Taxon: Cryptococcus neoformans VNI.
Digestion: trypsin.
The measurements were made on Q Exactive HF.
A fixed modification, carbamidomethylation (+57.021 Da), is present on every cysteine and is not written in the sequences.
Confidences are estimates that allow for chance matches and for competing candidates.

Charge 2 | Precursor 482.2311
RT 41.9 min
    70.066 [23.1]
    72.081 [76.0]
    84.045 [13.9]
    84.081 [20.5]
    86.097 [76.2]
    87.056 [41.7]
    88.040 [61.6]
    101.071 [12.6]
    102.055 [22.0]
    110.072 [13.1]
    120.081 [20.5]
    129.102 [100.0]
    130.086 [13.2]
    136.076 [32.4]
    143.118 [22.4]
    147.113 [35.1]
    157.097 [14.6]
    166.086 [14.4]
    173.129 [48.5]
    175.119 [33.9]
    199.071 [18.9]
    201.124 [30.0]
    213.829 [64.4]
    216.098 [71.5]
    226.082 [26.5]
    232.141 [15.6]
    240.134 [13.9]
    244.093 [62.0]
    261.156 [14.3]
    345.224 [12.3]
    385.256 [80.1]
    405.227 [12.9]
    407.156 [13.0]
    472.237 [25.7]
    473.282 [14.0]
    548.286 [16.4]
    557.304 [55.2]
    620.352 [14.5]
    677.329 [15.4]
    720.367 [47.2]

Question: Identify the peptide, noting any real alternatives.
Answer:
- NEYGDPLR: probable, 95%

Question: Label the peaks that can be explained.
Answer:
175.119: y1 +R
385.256: y3 +PL
557.304: y5 +GD
720.367: y6 +Y
244.093: b2 +NE
407.156: b3 +Y
226.082: b2-H2O
87.056: a1
216.098: a2
70.066: P immonium
84.045: E-H2O immonium
86.097: L/I immonium
88.040: D immonium
102.055: E immonium
136.076: Y immonium

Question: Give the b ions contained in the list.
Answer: b2 and b3.